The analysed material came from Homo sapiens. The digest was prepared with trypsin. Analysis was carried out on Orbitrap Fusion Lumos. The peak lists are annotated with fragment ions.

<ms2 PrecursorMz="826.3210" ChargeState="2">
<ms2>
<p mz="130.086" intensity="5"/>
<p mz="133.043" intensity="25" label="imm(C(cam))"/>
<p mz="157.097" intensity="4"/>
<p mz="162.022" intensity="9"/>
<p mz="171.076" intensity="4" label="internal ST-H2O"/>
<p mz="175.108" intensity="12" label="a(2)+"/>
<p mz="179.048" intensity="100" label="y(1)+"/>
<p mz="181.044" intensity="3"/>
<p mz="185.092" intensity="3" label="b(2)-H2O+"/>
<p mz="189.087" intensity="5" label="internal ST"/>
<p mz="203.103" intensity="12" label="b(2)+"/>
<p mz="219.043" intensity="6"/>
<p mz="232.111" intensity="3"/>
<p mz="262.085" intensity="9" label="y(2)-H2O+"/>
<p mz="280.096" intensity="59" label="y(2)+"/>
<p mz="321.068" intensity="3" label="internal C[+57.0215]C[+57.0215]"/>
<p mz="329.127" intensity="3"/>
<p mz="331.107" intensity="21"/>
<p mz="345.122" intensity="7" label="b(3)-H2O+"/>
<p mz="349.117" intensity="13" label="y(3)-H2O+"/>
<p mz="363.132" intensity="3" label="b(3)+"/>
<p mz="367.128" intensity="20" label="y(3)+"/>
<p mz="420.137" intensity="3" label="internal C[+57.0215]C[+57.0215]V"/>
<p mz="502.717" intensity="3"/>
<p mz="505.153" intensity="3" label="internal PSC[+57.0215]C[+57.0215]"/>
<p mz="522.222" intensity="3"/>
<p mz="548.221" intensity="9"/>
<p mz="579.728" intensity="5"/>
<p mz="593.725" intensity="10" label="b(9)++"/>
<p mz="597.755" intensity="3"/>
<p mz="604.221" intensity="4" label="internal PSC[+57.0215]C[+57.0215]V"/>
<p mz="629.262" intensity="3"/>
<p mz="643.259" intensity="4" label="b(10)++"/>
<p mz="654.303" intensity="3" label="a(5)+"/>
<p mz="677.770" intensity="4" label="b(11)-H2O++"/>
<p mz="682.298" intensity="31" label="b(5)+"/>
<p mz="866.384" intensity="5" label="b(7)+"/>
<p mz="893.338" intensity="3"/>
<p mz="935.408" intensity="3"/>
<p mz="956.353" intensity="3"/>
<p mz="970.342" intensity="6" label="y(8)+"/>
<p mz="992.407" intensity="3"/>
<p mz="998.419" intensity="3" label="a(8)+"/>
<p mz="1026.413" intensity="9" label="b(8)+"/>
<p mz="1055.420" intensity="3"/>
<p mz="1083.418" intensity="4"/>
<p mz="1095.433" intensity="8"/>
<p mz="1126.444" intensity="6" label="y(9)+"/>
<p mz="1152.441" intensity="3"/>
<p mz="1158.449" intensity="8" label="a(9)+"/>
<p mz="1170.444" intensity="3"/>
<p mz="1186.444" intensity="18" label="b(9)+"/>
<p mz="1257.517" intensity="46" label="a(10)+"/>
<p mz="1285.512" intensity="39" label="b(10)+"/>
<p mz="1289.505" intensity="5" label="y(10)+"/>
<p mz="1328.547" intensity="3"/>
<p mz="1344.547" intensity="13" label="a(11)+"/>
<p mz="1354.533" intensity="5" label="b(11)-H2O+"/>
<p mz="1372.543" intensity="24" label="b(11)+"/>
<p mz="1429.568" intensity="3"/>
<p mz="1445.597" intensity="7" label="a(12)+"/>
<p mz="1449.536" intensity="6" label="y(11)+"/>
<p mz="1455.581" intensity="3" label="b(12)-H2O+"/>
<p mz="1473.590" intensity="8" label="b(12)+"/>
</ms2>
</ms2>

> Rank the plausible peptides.
TTC[+57.0215]YRPSC[+57.0215]C[+57.0215]VSTC[+57.0215]
Assignment confidence: 99%